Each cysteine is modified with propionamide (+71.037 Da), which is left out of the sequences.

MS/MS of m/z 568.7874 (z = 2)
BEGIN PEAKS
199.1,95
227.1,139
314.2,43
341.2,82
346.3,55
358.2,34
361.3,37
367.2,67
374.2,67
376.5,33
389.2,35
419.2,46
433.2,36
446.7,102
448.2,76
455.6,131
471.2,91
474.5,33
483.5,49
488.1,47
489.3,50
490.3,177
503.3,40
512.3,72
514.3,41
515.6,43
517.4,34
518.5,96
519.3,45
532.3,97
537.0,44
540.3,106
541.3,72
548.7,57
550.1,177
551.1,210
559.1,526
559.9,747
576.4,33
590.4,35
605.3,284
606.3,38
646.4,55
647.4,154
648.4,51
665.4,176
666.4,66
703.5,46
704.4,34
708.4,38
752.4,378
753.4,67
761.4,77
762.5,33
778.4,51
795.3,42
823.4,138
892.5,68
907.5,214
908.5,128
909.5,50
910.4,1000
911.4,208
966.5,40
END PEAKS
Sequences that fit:
- ILSAFDGSGGGR (99%)
Precursor error: -1.7 ppm
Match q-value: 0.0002
Observed mass: 1135.560 Da
Order not shown by the fragments: G9-R12
Matched peaks: 910.4 = y10, 559.9 = p-H2O^2, 752.4 = y8, 605.3 = y7, 911.4 = y10+i, 490.3 = y6, 647.4 = b6, 227.1 = b2, 823.4 = y9, 446.7 = y10-H2O^2, 532.3 = b5, 199.1 = a2, 512.3 = y11^2, 367.2 = b4-H2O, 753.4 = y8+i, 346.3 = y4, 648.4 = b6+i, 314.2 = b3, 514.3 = b5-H2O, 606.3 = y7+i, 433.2 = y5

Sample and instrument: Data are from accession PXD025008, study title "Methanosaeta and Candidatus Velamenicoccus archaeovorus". Sample details: run type: fraction series; organism: Methanosaeta and Candidatus Velamenicoccus archaeovorus (enrichment culture); material: cells; medium: methanogenic medium with limonene as carbon source; extract: 10 000 S pellet (10kS cells); fraction: gel slice 02. Protein cleavage by trypsin. MS/MS on LTQ Orbitrap Velos, fragmentation by CID. Low-resolution MS/MS; allow 0.5 m/z on fragment masses.